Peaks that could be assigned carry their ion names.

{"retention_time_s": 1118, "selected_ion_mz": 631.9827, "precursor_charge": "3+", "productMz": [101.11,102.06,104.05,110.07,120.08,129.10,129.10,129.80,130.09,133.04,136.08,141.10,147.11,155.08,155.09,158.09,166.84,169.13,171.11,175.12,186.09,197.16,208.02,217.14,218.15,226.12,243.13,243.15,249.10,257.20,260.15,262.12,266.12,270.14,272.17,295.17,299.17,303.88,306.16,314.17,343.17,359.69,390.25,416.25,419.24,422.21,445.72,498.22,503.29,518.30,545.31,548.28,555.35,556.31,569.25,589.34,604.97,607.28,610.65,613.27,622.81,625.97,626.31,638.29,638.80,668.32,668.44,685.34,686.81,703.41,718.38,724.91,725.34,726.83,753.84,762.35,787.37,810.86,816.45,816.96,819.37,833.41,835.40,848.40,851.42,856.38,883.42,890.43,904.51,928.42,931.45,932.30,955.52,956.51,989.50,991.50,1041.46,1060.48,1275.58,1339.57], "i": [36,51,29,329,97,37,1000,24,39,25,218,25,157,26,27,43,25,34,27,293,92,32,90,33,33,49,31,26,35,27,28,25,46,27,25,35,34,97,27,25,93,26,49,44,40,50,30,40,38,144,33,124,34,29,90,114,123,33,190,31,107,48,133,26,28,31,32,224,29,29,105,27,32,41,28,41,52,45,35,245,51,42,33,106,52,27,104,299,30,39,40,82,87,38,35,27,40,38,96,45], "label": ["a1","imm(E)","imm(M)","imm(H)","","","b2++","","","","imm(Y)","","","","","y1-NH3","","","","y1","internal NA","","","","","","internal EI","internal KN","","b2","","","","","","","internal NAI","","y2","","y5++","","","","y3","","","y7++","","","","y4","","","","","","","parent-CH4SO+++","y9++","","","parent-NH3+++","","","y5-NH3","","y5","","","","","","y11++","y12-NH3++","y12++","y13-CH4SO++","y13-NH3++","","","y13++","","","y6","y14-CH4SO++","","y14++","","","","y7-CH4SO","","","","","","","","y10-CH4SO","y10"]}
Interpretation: KKNAINTEM(+15.99)YHEIMR
How sure: 0.99
PTMs: oxidation on M9
Cleavages seen: 13 of 14
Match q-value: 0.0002
Source protein: Enoyl-CoA delta isomerase 2 (ECI2, O75521)
Order taken from the database: T7-E8
Apparently also in the isolation window: HQGVM(+15.99)VGMGQKDSYVGDEAQSKR [z=4] - b2 (266.12) | y3 (390.25) | b4 (422.21) | y4 (518.30) | b5 (569.25) | y5 (589.34) | y6 (718.38) | b7 (725.34) | y7 (833.41) | b8 (856.38) | y8 (890.43) | y9 (989.50) | b10 (1041.46)

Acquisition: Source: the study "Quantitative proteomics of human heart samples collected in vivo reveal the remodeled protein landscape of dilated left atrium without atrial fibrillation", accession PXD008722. organism=Homo sapiens. Recorded for this sample: material: right atrium biopsy; clinical group: mitral valve regurgitation; fraction: 6. The peptides result from digestion with trypsin. Data were collected with HCD fragmentation on Q Exactive.